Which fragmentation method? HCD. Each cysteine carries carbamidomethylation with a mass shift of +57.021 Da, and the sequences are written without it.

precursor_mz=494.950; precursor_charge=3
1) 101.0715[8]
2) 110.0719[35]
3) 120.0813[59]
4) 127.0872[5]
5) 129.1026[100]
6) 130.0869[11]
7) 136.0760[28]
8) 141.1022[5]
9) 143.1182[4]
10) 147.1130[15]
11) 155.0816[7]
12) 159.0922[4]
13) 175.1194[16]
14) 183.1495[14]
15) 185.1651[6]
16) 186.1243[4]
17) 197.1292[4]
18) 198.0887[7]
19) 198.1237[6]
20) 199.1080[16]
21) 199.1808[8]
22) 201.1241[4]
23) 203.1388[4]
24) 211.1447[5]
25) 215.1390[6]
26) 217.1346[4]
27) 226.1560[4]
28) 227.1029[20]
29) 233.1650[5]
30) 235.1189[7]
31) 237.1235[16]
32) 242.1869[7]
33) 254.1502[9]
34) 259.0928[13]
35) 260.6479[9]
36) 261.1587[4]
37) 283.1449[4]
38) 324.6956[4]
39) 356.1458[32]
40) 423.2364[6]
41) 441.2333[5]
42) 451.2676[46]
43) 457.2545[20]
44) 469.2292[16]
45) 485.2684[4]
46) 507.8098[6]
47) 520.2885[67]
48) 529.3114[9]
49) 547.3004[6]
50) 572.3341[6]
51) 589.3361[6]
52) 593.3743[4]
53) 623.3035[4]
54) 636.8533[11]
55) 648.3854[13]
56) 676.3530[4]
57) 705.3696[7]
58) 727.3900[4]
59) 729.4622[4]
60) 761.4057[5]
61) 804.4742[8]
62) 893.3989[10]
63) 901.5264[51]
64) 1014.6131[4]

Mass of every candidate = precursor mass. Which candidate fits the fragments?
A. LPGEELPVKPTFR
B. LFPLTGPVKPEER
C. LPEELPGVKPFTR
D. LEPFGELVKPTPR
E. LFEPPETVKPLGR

The answer is C.

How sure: 0.99
Fragment assignments: imm F 120.0813 | internal PG-CO 127.0872 | internal PG 155.0816 | y1 175.1194 | a2 183.1495 | internal PE-CO 199.1080 | b2 211.1447 | internal KP 226.1560 | internal PE 227.1029 | internal PGV 254.1502 | internal EE 259.0928 | y4^2+ 260.6479 | y5^2+ 324.6956 | internal PEE 356.1458 | y3 423.2364 | a4 441.2333 | y8^2+ 451.2676 | y12^3+ 457.2545 | b4 469.2292 | y9^2+ 507.8098 | y4 520.2885 | y10^2+ 572.3341 | internal PEELPG 623.3035 | y11^2+ 636.8533 | y5 648.3854 | y7 804.4742 | y8 901.5264 | y9 1014.6131